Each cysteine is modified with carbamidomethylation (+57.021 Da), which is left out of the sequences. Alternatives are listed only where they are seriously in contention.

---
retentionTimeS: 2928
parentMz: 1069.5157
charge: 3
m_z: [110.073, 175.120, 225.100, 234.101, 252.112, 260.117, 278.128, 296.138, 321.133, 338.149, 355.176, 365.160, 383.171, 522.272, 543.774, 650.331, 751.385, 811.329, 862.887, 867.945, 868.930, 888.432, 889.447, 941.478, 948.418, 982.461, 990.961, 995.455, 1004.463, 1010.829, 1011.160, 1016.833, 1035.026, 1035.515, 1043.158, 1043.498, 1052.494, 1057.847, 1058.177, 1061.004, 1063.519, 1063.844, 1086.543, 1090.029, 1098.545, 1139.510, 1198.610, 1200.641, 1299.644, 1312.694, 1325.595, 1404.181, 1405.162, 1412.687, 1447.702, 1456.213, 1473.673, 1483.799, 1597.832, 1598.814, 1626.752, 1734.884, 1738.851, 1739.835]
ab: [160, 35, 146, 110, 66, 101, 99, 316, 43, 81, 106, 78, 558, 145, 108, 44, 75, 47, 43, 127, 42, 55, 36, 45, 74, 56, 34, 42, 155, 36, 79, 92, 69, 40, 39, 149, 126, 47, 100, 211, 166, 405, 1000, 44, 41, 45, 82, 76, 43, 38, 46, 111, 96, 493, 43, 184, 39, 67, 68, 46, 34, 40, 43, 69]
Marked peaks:
175.12  y1
522.27  y4
650.33  y5
751.39  y6
1086.54  y9
543.77  y9(2+)
1597.83  y14
1734.88  y15
867.95  y15(2+)
941.48  y16(2+)
1098.55  y18(2+)
1198.61  y20(2+)
1299.64  y22(2+)
1412.69  y24(2+)
1456.21  y25(2+)
1016.83  y26(3+)
296.14  b3
383.17  b4
811.33  b8
1139.51  b11
1325.60  b12
1004.46  b18(2+)
1061.00  b19(2+)
1090.03  y18-17(2+)
1404.18  y24-17(2+)
1447.70  y25-17(2+)
278.13  b3-18
365.16  b4-18
995.46  b18-18(2+)
1052.49  b19-17(2+)
355.18  a4
1063.52  precursor-18(3+)
1063.84  precursor-17(3+)
225.10  int(HS)
252.11  int(HN)
110.07  H immonium
Peptide: GTHSPESDSIQWFHNGNLIPTHTQPSYR (prob. 99%)
Modifications: none
Elemental formula: C141H204N42O45
Precursor error: +8.9 ppm
Intensity explained: 76%
Order taken from the database: G1-T2, P5-E6, S7-D8, S9-I10, N15-L18, P20-H22, P25-Y27

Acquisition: Sample from Homo sapiens. enzyme=trypsin. Fragmentation was carried out by HCD.